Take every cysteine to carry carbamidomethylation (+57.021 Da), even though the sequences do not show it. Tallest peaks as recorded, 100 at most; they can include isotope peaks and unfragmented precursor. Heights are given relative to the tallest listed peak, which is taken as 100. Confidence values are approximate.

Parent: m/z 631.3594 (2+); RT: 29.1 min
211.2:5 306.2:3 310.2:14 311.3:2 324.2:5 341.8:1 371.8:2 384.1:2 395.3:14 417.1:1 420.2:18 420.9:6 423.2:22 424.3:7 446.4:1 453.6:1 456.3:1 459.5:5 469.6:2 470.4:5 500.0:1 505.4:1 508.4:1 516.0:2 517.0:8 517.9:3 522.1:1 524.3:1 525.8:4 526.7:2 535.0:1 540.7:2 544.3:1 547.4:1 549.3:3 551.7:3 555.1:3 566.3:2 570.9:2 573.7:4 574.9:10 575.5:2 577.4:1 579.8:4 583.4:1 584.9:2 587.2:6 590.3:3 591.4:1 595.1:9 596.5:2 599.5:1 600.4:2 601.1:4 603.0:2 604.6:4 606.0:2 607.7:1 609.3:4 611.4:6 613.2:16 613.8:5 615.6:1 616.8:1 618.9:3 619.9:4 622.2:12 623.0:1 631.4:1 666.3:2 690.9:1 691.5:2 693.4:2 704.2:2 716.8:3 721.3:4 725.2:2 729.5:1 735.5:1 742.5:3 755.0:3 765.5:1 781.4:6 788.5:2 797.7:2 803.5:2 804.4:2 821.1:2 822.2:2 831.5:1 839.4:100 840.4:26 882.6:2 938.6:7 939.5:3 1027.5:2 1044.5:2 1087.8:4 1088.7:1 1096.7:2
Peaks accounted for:
y7 839.4
y7 isotope 840.4
b4 423.2
y7^2 420.2
a4 395.3
precursor-H2O^2 622.2
y10^2 574.9
y8 938.6
b4 isotope 424.3
y3 459.5
b2 211.2
b3 324.2
b10 1087.8
y8 isotope 939.5
y6 742.5
b3-H2O 306.2
y6^2 371.8
b10 isotope 1088.7
Candidate: LPIVPPADFHR - 0.99
Formula: C60H92N16O14
Theoretical neutral mass: 1260.6979 Da
Intensity explained: 52%
Bond coverage: 7 of 10
Species: Trypanosoma brucei
Precursor neutral mass: 1260.704 Da
Order not shown by the fragments: P6-D8, F9-H10

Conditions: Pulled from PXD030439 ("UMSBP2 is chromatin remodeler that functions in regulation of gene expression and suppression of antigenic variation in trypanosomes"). The sample derives from Trypanosoma brucei. Cell lysate passed over TbUMSBP2 affinity column; high-salt eluates separated by SDS-PAGE, bands excised and trypsin-digested; peptides analysed by LC-MS/MS on LTQ Orbitrap. Sample details: material: cell lysate; treatment: affinity pull-down with TbUMSBP2 bait; extract: high-salt eluate, SDS-PAGE gel band, tryptic digest. The protease used was trypsin. Instrument and fragmentation method: LTQ Orbitrap, CID. Low-resolution MS/MS; allow 0.5 m/z on fragment masses.